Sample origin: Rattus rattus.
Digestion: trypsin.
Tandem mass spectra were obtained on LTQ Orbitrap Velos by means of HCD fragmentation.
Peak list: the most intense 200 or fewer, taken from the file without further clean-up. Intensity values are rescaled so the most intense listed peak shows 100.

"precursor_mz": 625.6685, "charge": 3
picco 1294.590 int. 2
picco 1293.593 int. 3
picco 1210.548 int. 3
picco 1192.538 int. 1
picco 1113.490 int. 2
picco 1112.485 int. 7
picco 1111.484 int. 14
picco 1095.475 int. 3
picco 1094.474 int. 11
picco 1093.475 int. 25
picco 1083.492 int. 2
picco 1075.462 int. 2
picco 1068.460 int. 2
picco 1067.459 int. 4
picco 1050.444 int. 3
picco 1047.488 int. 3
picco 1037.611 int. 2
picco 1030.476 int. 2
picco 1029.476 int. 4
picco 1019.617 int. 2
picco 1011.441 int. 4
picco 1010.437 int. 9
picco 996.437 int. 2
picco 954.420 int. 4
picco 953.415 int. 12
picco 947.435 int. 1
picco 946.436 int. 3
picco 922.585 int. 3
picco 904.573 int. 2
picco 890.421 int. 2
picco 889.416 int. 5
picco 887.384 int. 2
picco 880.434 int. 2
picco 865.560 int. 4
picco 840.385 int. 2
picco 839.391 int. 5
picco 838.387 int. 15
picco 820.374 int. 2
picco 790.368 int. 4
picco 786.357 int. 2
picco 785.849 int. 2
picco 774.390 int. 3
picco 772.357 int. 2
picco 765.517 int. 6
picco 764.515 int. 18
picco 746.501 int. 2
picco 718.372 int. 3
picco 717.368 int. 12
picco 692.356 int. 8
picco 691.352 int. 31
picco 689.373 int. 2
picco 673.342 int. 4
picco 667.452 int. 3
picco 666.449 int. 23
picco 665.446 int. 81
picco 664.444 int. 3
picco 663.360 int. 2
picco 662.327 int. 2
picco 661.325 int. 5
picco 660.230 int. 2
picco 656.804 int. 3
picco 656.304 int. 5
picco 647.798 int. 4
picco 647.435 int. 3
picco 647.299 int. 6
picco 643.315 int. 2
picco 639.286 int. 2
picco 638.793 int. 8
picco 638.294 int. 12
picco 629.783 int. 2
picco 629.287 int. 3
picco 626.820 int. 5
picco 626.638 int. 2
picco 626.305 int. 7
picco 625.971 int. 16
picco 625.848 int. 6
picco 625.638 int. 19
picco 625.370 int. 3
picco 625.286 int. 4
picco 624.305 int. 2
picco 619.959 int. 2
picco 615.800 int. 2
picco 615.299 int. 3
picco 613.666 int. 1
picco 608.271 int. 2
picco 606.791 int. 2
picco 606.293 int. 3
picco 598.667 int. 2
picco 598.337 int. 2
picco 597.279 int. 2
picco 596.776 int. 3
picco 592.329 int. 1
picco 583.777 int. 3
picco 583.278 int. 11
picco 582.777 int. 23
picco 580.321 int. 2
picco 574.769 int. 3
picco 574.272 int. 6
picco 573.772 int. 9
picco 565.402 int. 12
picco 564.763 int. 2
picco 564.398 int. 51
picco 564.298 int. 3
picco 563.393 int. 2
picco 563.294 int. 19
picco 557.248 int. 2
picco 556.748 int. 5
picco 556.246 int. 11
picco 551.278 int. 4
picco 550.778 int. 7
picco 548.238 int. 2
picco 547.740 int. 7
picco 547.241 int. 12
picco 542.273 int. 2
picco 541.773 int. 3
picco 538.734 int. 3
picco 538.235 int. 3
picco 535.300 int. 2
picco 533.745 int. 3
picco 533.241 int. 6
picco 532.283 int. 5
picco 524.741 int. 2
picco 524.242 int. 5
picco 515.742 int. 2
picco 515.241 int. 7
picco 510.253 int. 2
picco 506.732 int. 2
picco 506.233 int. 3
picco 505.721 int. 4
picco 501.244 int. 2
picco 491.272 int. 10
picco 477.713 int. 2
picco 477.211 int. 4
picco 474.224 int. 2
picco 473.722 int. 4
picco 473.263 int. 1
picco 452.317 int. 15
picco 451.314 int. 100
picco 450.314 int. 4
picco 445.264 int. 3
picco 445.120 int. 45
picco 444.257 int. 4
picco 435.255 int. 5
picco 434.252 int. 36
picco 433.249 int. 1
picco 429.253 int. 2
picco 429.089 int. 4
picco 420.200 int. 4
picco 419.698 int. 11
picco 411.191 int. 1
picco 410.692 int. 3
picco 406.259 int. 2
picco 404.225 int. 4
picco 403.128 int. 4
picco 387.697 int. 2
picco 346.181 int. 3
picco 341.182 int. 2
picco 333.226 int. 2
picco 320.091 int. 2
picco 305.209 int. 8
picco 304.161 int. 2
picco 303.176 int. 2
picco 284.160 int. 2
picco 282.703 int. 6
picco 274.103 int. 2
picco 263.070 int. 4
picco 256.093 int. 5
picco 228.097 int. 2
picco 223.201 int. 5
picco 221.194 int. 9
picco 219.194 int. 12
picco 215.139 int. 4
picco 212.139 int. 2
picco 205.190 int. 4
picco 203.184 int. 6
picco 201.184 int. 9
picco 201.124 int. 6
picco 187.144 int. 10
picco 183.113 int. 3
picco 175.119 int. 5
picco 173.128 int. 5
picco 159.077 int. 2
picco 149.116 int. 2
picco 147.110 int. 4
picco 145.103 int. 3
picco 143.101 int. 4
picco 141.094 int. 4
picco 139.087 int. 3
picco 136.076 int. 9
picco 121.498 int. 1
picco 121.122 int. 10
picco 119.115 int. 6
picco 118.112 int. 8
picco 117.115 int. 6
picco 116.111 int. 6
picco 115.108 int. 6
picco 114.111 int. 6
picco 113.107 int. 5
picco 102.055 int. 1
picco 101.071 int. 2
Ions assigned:
451.31 → y1
564.40 → y2
282.70 → y2^2
665.45 → y3
333.23 → y3^2
764.52 → y4
865.56 → y5
922.59 → y6
1037.61 → y7
434.25 → b1
563.29 → b2
691.35 → b3
838.39 → b4
953.42 → b5
1010.44 → b6
1111.48 → b7
1210.55 → b8
647.44 → y3-18
746.50 → y4-18
904.57 → y6-18
673.34 → b3-18
774.39 → b4-64
820.37 → b4-18
889.42 → b5-64
946.44 → b6-64
1047.49 → b7-64
1093.48 → b7-18
1192.54 → b8-18
1293.59 → b9-18
406.26 → a1
535.30 → a2
663.36 → a3
1083.49 → a7
159.08 → internal GT
173.13 → internal TV-28
183.11 → internal TV-18
187.14 → internal TL-28
201.12 → internal TV
215.14 → internal TL
256.09 → internal DGT-18
263.07 → internal M[Oxidation]D
274.10 → internal DGT
320.09 → internal M[Oxidation]DG
101.07 → imm(Q)
102.06 → imm(E)
305.21 → cleaved tag
113.11 → reporter ion
114.11 → reporter ion
115.11 → reporter ion
116.11 → reporter ion
117.12 → reporter ion
118.11 → reporter ion
119.12 → reporter ion
121.12 → reporter ion
435.26 → b1+i
452.32 → y1+i
564.30 → b2+i
565.40 → y2+i
666.45 → y3+i
667.45 → y3+2i
692.36 → b3+i
765.52 → y4+i
839.39 → b4+i
840.39 → b4+2i
890.42 → b5-64+i
947.44 → b6-64+i
954.42 → b5+i
1011.44 → b6+i
1094.47 → b7-18+i
1095.48 → b7-18+2i
1112.49 → b7+i
1113.49 → b7+2i
1294.59 → b9-18+i
First choice: [iTRAQ8plex]-EEQM[Oxidation]DGTVTLK[iTRAQ8plex]
Conf.: 0.99
Chemical formula: C65[13C]14H135N19[15N]2O28S | Calculated monoisotopic mass: 1873.9917 Da | Precursor mass error: -4.3 ppm | Share of listed intensity explained: 55% | Bonds covered: 10 of 10 | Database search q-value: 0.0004 | Protein match: DNA damage-binding protein 1 (Ddb1, Q9ESW0)